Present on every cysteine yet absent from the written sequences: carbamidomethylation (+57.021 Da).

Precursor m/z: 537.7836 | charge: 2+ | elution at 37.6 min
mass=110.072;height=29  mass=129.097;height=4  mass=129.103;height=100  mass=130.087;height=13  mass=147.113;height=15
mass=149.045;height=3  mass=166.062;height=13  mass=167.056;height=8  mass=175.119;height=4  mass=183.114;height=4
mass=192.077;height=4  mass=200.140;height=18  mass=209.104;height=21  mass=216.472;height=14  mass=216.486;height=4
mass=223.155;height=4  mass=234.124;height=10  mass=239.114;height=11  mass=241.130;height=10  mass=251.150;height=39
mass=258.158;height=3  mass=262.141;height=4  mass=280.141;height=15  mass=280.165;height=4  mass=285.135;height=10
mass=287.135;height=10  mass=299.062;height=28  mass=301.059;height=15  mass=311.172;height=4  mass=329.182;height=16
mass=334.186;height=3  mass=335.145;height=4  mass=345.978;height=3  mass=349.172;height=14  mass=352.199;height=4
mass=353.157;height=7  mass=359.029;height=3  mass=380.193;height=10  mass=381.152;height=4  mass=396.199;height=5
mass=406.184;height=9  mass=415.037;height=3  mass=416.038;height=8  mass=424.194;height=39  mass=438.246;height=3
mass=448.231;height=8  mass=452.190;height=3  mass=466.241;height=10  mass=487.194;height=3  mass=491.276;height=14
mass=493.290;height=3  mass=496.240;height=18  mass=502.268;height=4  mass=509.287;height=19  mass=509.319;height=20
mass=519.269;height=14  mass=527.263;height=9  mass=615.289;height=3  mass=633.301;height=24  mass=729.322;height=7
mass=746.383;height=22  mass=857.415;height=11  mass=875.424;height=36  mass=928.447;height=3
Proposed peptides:
1. AKEIHFSDK - very high
Molecular formula: C48H75N13O15 | Calculated monoisotopic mass: 1073.5506 Da | Mass error: +1.9 ppm | Explained intensity: 46% | Precursor neutral mass: 1073.553 Da
Annotated peaks: Imm-H = 110.072, y1-H2O = 129.103, y1-NH3 = 130.087, y1 = 147.113, b2-NH3 = 183.114, b2 = 200.140, y2 = 262.141, b3-H2O = 311.172, b3 = 329.182, y3 = 349.172, EIH internal = 380.193, HFSD internal = 487.194, y4 = 496.240, y8²⁺ = 502.268, EIHF internal = 527.263, y5-H2O = 615.289, y5 = 633.301, y6 = 746.383, y7-H2O = 857.415, y7 = 875.424, b8 = 928.447

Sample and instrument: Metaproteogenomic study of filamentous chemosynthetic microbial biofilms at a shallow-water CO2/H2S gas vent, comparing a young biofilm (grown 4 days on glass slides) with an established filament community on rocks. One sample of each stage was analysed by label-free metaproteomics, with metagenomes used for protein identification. Sample conditions: organism: microbial mat metagenome (Epsilon- and Gammaproteobacteria); material: filamentous microbial biofilm; setting: shallow-water marine gas vent, about 3 m depth; extract: total protein, Laemmli buffer and urea, in-gel trypsin digest; method: label-free nanoLC-MS/MS, C18, Q Exactive HF, data-dependent acquisition. Proteins were subjected to digestion with trypsin.